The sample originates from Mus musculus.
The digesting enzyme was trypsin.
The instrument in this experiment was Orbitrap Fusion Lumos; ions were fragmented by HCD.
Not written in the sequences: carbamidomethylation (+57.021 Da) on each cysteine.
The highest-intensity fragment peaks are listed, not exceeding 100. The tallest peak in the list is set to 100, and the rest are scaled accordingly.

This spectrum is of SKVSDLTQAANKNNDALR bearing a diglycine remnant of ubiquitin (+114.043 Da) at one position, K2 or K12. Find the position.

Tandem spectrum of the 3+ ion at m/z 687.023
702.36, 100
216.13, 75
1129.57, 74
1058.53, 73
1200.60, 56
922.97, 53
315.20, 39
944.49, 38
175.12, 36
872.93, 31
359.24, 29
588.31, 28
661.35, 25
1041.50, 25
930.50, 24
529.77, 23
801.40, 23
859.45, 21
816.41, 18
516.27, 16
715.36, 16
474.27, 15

The modification sits at K12, so the peptide is SKVSDLTQAANK[+114.0429]NNDALR. The assignment to K12 agrees with b2+ at 216.13, y8+ at 1058.53 and y9+ at 1129.57, while the assignment to K2 does not.

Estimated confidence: 0.99
Assignments: {"y1+": 175.12, "b2+": 216.13, "b3+": 315.20, "y3+": 359.24, "y4+": 474.27, "y8++": 529.77, "y5+": 588.31, "y6+": 702.36, "y12++": 715.36, "b8+": 859.45, "y15++": 872.93, "y7+": 944.49, "y8-NH3+": 1041.50, "y8+": 1058.53, "y9+": 1129.57, "y10+": 1200.60}